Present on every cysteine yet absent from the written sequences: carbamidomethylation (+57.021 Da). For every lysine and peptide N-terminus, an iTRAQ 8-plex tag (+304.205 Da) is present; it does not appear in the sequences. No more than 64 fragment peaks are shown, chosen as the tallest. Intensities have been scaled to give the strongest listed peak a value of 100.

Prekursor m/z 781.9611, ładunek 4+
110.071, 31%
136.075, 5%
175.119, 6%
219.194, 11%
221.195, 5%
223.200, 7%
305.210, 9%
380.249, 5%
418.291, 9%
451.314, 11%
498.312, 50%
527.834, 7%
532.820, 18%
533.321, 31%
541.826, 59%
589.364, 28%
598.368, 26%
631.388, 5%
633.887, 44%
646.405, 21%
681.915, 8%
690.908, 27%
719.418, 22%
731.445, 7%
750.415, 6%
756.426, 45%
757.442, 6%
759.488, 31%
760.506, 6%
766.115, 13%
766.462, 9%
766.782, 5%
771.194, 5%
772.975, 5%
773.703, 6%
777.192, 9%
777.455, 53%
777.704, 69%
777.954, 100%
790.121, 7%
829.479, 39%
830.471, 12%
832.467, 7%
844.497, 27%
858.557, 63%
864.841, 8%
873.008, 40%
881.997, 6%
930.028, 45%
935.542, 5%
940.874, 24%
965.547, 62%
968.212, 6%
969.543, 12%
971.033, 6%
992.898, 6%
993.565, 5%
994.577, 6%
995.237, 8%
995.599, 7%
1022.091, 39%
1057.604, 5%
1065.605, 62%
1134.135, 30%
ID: IDILVHSLANGPEVTKPLLETTR
Probability correct: 0.99
PTMs: only the fixed ones; Molecular formula: C126[13C]14H238N36[15N]2O41; Calculated monoisotopic mass: 3123.8117 Da; Backbone bonds with an ion: 16 of 22; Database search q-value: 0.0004; Order not shown by the fragments: P12-E13, P17-T22
Fragment ions:
| m/z | ion |
|---|---|
| 175.119 | y1 |
| 829.479 | y7 |
| 631.388 | y8^2 |
| 681.915 | y9^2 |
| 731.445 | y10^2 |
| 844.497 | y12^2 |
| 873.008 | y13^2 |
| 930.028 | y14^2 |
| 965.547 | y15^2 |
| 1022.091 | y16^2 |
| 1065.605 | y17^2 |
| 1134.135 | y18^2 |
| 756.426 | y18^3 |
| 864.841 | y21^3 |
| 418.291 | b1 |
| 533.321 | b2 |
| 646.405 | b3 |
| 759.488 | b4 |
| 858.557 | b5 |
| 498.312 | b6^2 |
| 541.826 | b7^2 |
| 598.368 | b8^2 |
| 633.887 | b9^2 |
| 690.908 | b10^2 |
| 719.418 | b11^2 |
| 832.467 | b13^2 |
| 881.997 | b14^2 |
| 766.115 | b16^3 |
| 532.820 | b7-18^2 |
| 589.364 | b8-18^2 |
| 777.455 | p-18^4 |
| 777.704 | p-17^4 |
| 110.071 | imm H |
| 305.210 | cleaved tag |
| 777.954 | p-17^4 13C |

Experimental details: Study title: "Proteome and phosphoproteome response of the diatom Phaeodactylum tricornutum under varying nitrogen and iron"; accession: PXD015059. Source species: Phaeodactylum tricornutum. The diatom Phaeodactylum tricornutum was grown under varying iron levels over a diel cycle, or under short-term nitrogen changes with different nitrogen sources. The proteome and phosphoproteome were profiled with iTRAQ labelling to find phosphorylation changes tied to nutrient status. Sample conditions: material: cells. Proteins were subjected to digestion with trypsin. The peptides were measured on LTQ Orbitrap Velos.